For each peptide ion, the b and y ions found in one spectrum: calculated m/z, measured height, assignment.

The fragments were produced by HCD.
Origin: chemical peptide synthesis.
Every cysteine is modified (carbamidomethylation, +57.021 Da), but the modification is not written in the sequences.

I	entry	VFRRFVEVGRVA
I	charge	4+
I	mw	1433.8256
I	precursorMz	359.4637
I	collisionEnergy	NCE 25
#Mass Intensity ion
189.123 41 y2
280.177 46 b4^2+
312.180 42 b7^3+
345.224 49 y3
353.711 80 b5^2+
402.246 943 y4
403.245 491 b3
416.244 135 b10^3+
445.926 121 y11^3+
467.767 999 b7^2+
501.314 160 y5
517.301 32 b8^2+
630.357 15 y6
$$$$

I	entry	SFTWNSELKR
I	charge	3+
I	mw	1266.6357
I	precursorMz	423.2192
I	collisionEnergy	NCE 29
#Mass Intensity ion
175.119 182 y1
208.653 44 y3^2+
235.108 138 b2
303.214 79 y2
316.690 17 y5^2+
373.711 116 y6^2+
416.298 140 y3
466.751 287 y7^2+
517.275 413 y8^2+
545.341 110 y4
547.269 53 b9^2+
590.809 15 y9^2+
632.373 396 y5
746.416 999 y6
932.495 82 y7
$$$$

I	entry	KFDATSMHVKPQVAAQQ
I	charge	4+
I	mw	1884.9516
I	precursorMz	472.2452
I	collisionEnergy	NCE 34
#Mass Intensity ion
147.076 999 y1
276.171 90 b2
391.198 103 b3
457.568 38 b12^3+
459.711 192 b8^2+
475.582 367 y13^3+
490.590 131 b13^3+
499.261 464 y14^3+
509.245 138 b9^2+
514.270 121 b14^3+
537.949 74 b15^3+
563.282 51 b5
573.292 60 b10^2+
644.336 382 y6
650.314 53 b6
685.848 164 b12^2+
712.869 62 y13^2+
735.382 90 b13^2+
748.388 86 y14^2+
770.901 114 b14^2+
781.355 142 b7
806.419 72 b15^2+
918.414 63 b8
1017.482 140 b9
1145.577 52 b10
$$$$

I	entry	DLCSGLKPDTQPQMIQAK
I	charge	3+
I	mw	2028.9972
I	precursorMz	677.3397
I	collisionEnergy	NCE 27
#Mass Intensity ion
147.113 30 y1
218.150 42 y2
229.118 212 b2
346.208 86 y3
389.149 190 b3
408.226 730 y7^2+
459.293 64 y4
476.181 19 b4
533.202 23 b5
544.258 22 b10^2+
590.333 128 y5
608.287 20 b11^2+
628.819 48 y11^2+
646.286 80 b6
692.866 106 y12^2+
718.392 81 y6
720.843 11 b13^2+
749.408 31 y13^2+
774.381 19 b7
777.919 155 y14^2+
786.363 8 b14^2+
815.444 999 y7
821.435 435 y15^2+
871.434 8 b8
901.450 401 y16^2+
986.461 34 b9
1044.551 21 y9
1087.509 56 b10
1215.567 121 b11
1256.630 159 y11
$$$$

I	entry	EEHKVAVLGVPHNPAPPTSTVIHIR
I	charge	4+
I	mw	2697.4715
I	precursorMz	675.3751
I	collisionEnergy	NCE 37
#Mass Intensity ion
175.119 304 y1
213.135 141 y3^2+
269.677 82 y4^2+
288.203 129 y2
396.151 270 b3
425.262 559 y3
453.756 114 b8^2+
470.921 348 b13^3+
482.267 93 b9^2+
512.301 253 y9^2+
524.246 170 b4
526.951 75 b15^3+
538.346 997 y4
560.827 999 y10^2+
623.315 171 b5
637.414 426 y5
648.857 131 b12^2+
694.352 201 b6
705.878 358 b13^2+
738.462 431 y6
754.404 60 b14^2+
789.923 641 b15^2+
793.420 148 b7
825.494 759 y7
906.504 70 b8
926.542 415 y8
963.526 170 b9
1023.595 820 y9
1062.594 350 b10
1120.647 514 y10
1288.737 202 y12
$$$$

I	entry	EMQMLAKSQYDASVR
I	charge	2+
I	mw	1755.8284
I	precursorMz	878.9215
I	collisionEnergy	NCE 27
#Mass Intensity ion
175.119 113 y1
261.090 25 b2
361.219 55 y3
389.149 417 b3
432.257 520 y4
520.189 268 b4
527.270 24 y9^2+
547.283 72 y5
562.788 26 y10^2+
619.330 83 y11^2+
633.273 234 b5
684.851 160 y12^2+
704.311 226 b6
710.347 149 y6
748.880 302 y13^2+
814.400 226 y14^2+
832.406 56 b7
838.405 202 y7
919.438 86 b8
925.437 999 y8
1047.496 53 b9
1053.532 575 y9
1124.569 835 y10
1237.654 360 y11
1325.586 167 b11
1368.694 130 y12
$$$$

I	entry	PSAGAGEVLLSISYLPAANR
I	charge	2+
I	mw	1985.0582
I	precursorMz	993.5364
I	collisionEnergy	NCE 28
#Mass Intensity ion
175.119 102 y1
185.092 47 b2
256.129 40 b3
289.162 63 y2
313.151 99 b4
384.188 129 b5
431.236 55 y4
441.209 59 b6
528.289 999 y5
570.252 372 b7
641.373 236 y6
669.320 444 b8
782.404 457 b9
804.436 210 y7
891.468 793 y8
895.488 358 b10
982.520 138 b11
1004.552 354 y9
1091.584 963 y10
1095.604 65 b12
1204.668 622 y11
1317.753 683 y12
1416.821 310 y13
1458.784 177 b15
1545.864 70 y14
1602.885 217 y15
1673.922 63 y16
$$$$